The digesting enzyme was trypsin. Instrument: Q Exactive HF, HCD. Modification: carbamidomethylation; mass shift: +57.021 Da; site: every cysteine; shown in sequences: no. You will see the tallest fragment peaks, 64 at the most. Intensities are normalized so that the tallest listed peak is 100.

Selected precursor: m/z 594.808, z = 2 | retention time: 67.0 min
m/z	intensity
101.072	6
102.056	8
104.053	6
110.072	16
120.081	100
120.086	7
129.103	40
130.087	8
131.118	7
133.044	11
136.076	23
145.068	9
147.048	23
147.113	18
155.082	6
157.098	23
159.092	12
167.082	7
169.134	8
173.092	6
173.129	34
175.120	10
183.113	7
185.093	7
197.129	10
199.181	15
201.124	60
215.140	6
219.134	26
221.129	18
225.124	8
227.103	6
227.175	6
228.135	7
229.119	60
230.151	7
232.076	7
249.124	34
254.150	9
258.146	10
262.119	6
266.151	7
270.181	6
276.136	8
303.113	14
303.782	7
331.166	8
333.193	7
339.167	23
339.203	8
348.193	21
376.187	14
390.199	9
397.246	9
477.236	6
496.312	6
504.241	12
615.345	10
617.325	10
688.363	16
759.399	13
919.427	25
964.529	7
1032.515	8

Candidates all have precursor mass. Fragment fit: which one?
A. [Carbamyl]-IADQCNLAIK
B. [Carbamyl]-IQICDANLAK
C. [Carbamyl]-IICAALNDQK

It is C, [Carbamyl]-IICAALNDQK.

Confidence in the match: 0.90
Explained peaks:
  101.072 Q immonium
  129.103 a1
  130.087 y1-NH3
  133.044 C(cam) immonium
  147.113 y1
  157.098 b1
  258.146 y2-NH3
  270.181 b2
  303.113 int CAA
  390.199 y3
  504.241 y4
  617.325 y5
  688.363 y6
  759.399 y7
  919.427 y8
  1032.515 y9